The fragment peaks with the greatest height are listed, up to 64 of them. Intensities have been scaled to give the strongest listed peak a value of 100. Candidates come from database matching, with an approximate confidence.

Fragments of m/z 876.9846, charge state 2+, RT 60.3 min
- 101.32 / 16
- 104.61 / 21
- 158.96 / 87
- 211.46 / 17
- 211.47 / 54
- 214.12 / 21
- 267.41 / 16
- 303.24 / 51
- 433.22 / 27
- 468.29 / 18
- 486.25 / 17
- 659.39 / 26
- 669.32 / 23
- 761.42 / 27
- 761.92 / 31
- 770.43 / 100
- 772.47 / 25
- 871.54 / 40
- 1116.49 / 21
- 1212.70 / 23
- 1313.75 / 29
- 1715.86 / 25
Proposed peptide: VNPETGNGIVLLLSGNR
Confidence: 90%
Modifications: none
Precursor error: +0.9 ppm
Intensity explained: 49%
Bonds covered: 7 of 16
Species: Synechocystis sp.
Measured neutral mass: 1751.955 Da
Order taken from the database: V1-N2, P3-E4, G6-I9, S14-R17
Annotated peaks: 214.12 [b2], 433.22 [y4], 659.39 [y6], 761.42 [y15-H2O++], 761.92 [y15-NH3++], 770.43 [y15++], 772.47 [y7], 871.54 [y8], 1212.70 [y12], 1313.75 [y13]

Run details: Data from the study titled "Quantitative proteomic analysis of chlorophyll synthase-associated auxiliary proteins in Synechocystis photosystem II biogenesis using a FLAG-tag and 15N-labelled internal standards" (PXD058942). The sample analysed here came from Synechocystis sp. PCC 6803. Recorded for this sample: strain: FLAG-ChlG/ΔchlG/ΔhliC; genotype: FLAG-tagged ChlG, chlG deletion, hliC knockout; material: thylakoid membranes; treatment: high light (300 µmol photons m-2 s-1); time: 2 h high light; medium: BG11; extract: anti-FLAG pulldown of FLAG-ChlG complexes. Proteins were cut into peptides with trypsin. Note that the instrument was Q Exactive HF.